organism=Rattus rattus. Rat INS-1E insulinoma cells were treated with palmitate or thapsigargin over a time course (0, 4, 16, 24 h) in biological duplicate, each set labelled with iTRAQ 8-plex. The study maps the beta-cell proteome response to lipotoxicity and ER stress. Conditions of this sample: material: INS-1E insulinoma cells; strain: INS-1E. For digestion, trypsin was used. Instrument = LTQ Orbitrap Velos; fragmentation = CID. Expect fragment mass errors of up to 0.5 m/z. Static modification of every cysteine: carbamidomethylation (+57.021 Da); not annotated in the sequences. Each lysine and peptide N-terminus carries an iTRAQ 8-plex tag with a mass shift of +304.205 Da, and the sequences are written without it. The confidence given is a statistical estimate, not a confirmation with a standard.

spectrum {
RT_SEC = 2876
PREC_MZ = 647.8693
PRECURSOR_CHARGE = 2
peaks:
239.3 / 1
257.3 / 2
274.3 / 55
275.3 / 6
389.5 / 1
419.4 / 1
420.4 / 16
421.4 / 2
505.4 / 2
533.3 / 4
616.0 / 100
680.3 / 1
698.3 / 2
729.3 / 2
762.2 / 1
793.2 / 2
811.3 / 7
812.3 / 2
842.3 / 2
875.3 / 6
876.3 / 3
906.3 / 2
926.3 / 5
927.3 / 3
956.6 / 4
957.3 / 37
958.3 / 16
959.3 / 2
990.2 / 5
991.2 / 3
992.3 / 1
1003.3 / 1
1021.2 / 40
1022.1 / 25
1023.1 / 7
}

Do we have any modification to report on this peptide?
The answer is yes: oxidation on M3.

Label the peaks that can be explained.
y2 = 274.3 | b1 = 420.4 | b1 M+1 = 421.4 | b2 = 533.3 | y7 = 875.3 | y7 M+1 = 876.3 | b5 = 906.3

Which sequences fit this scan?
1. DIM[Oxidation]LIDVR	confident, 99%

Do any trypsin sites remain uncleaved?
No site was missed.